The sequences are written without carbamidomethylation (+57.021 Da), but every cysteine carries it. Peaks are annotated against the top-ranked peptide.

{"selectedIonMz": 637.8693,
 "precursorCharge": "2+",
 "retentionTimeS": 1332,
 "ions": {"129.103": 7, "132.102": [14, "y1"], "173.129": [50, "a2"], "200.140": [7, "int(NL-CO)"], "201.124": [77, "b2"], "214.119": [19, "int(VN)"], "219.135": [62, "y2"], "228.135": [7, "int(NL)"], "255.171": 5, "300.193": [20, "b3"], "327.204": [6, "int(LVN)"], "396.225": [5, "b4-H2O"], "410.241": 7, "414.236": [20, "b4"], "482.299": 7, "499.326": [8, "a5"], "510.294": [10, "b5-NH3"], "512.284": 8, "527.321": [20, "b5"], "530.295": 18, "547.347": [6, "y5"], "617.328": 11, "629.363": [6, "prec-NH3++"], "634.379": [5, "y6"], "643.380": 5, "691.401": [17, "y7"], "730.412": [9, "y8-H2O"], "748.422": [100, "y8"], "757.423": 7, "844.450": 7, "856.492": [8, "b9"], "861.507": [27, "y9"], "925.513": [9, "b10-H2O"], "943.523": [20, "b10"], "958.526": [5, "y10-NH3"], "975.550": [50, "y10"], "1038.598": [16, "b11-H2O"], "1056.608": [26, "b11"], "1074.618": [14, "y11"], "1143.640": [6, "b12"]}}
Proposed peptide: SLVNLGGSKSISI (confidence 0.99)
PTMs: none | Formula: C55H99N15O19 | Error: -0.1 ppm | Bond coverage: 11 of 12 | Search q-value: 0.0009 | Species: Homo sapiens | Neutral mass: 1273.724 Da | Specificity: one end was not made by the enzyme | Stretches of unproven order: S1-L2

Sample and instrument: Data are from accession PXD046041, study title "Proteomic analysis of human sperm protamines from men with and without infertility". Source organism: Homo sapiens. Experimental condition: material: sperm; extract: acid-extracted protamines, gel bands of protamine 1 and 2. Digestion protease: trypsin. Instrument for these spectra: Orbitrap Fusion Lumos.